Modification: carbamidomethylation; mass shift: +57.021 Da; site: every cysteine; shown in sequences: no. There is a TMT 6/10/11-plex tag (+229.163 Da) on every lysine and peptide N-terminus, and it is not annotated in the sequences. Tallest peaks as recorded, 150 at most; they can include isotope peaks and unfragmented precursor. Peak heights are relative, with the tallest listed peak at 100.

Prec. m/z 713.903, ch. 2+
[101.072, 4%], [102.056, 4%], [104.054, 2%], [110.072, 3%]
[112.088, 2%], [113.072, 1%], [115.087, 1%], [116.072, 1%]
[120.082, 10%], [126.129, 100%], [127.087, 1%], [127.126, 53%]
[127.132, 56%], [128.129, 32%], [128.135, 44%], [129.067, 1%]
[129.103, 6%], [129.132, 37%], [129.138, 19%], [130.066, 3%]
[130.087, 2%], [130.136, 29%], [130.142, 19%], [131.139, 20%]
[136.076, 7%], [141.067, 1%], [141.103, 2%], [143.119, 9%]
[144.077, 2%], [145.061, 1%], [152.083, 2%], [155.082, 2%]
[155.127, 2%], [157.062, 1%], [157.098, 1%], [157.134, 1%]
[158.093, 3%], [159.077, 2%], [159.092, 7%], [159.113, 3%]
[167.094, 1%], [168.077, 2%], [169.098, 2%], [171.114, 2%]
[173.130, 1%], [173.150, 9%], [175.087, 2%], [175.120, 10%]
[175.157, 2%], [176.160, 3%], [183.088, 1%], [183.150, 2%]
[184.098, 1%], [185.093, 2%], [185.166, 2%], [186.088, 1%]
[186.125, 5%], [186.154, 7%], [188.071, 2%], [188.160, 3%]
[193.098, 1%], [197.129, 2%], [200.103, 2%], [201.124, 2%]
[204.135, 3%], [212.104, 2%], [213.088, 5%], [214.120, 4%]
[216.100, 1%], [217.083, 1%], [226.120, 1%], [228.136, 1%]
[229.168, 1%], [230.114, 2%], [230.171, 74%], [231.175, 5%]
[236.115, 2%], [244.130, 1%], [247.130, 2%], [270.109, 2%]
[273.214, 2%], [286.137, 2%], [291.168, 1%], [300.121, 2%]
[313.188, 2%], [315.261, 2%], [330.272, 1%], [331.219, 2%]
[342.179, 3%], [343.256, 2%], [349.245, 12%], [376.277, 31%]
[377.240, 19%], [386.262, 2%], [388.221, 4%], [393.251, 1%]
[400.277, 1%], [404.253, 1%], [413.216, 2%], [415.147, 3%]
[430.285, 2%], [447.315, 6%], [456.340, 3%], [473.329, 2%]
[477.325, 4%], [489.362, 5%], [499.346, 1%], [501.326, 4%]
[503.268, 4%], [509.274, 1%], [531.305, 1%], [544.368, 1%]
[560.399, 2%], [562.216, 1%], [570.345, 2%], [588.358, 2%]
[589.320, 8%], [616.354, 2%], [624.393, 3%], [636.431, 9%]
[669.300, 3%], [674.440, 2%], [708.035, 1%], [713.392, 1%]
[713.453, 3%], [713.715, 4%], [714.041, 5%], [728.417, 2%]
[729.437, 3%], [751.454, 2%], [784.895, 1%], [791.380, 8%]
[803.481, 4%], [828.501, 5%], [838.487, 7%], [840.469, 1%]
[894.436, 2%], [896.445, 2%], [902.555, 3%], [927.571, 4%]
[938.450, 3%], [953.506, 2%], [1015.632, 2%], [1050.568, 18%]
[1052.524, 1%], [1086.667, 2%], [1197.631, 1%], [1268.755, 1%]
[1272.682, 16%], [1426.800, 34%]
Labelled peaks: 120.082 immonium F; 126.129 tag reporter; 127.126 tag reporter; 127.132 tag reporter; 128.129 tag reporter; 128.135 tag reporter; 129.132 tag reporter; 129.138 tag reporter; 130.136 tag reporter; 130.142 tag reporter; 131.139 tag reporter; 230.171 tag ion; 231.175 tag ion 13C; 300.121 int PDS; 349.245 a1; 376.277 y1; 377.240 b1; 415.147 int PDSD; 489.362 y2; 562.216 int PDSDF; 589.320 b3; 636.431 y3; 751.454 y4; 791.380 b5; 838.487 y5; 938.450 b6; 1050.568 y7; 1426.800 parent
Proposed sequence: FPDSDFIK, probability 99%
PTMs: only the fixed ones
Chemical formula: C62[13C]8H105N11[15N]2O18
Theoretical neutral mass: 1425.7910 Da
Intensity explained: 68%
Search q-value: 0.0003
Protein: Outer membrane protein assembly factor BamD (bamD, Q0KBQ3)
Residues: 255-262
Neutral mass: 1425.791 Da
Specificity: one end was not made by the enzyme
Residues whose order the peaks leave open: P2-D3

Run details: The analysed material came from Cupriavidus necator H16. The study examines how Cupriavidus necator H16 responds to nitrogen limitation, which induces PHA bioplastic production. Cells were grown 48 h in minimal gluconate medium with full or limited ammonium. They were compared by expression proteomics and by TMT-labelled thermal proteome profiling of intact cells across a heat gradient. Sample details: strain: H16; material: cells. Protease for the digest: trypsin. The instrument was Q Exactive. Note that fragments of known charge are reported as if singly charged.